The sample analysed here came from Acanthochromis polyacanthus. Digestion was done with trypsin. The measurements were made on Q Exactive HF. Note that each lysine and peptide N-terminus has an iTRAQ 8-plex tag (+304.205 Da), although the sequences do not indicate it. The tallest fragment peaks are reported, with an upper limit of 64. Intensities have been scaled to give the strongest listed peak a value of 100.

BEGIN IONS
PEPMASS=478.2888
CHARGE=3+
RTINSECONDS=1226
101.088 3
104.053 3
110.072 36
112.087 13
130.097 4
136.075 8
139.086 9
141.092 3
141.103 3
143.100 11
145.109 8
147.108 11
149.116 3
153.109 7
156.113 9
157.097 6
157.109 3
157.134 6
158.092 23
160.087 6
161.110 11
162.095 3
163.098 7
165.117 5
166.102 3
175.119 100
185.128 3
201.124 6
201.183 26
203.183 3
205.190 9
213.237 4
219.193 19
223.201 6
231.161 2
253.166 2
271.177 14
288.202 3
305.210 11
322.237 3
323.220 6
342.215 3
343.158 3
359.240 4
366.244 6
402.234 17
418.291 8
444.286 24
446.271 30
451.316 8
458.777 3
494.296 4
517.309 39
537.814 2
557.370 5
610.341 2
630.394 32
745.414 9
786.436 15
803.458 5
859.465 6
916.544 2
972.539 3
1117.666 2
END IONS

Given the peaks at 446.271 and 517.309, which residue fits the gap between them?
Taking the difference yields 71.038, in agreement with alanine (A), residue mass 71.037.

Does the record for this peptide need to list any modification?
No modification to report.

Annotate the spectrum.
112.087  R-NH3 immonium
157.109  y1-H2O
157.134  LA-CO internal
158.092  y1-NH3
175.119  y1
185.128  LA internal
231.161  b1++
271.177  y2-NH3
288.202  y2
305.210  whole tag
342.215  y3-NH3
343.158  LND internal
359.240  y3
402.234  b4++
446.271  y4
458.777  b5++
494.296  b6++
517.309  y5
537.814  b7++
557.370  b2-NH3
630.394  y6
745.414  y7
786.436  b4-NH3
803.458  b4
859.465  y8
916.544  b5
972.539  y9

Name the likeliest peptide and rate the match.
RLNDLASAIR 99%

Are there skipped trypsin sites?
The enzyme failed to cut after R1, giving a count of 1.

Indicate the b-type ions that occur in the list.
b1, b4, b5, b6 and b7.

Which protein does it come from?
Cytochrome c oxidase subunit 5A, mitochondrial (A0A3Q1GC69), residues 122 to 131; it is shared, with other genes numbering 2.

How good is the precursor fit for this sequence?
Against the calculated m/z of 478.2894, the error is -1.3 ppm.